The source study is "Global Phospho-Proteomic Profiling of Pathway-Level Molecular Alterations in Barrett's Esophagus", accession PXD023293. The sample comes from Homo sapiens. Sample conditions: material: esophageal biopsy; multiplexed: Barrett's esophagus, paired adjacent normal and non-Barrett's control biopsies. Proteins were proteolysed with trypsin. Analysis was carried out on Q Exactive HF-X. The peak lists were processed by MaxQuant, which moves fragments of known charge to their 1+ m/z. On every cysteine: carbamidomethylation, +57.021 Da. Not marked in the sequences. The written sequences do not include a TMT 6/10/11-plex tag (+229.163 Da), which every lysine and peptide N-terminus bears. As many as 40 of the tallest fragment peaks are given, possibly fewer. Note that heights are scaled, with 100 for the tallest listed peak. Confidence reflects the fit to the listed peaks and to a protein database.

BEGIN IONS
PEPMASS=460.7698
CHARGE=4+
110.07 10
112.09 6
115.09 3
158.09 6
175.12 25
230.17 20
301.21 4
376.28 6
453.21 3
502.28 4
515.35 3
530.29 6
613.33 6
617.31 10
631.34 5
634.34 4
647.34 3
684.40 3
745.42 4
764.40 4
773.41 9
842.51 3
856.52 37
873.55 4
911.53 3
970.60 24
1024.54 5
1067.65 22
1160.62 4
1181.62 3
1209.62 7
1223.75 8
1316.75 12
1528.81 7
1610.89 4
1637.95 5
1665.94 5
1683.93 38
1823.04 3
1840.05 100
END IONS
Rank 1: ASNDRPPGAGGVKR - very strong, 99%
Modified residues: only the fixed ones
Formula: C72[13C]8H136N24[15N]2O23
Monoisotopic mass: 1839.0481 Da
Explained intensity: 71%
Bond coverage: 9 of 13
Protein match: Adenylosuccinate synthetase isozyme 1 (ADSS1, Q8N142)
Species: Homo sapiens
Precursor neutral mass: 1839.050 Da
Order not fixed by the main ion series: S2-N3, A9-G11, V12-K13
Peak assignments:
- y1, 175.12
- y7, 873.55
- y8, 970.60
- y9, 1067.65
- y10, 1223.75
- b1, 301.21
- b3, 502.28
- b4, 617.31
- b5, 773.41
- b8, 1024.54
- b11, 1209.62
- b13, 1665.94
- y1-17, 158.09
- y2-17, 515.35
- y7-17, 856.52
- a5, 745.42
- a11, 1181.62
- a13, 1637.95
- prec, 1840.05
- imm. R-17, 112.09
- cleaved tag, 230.17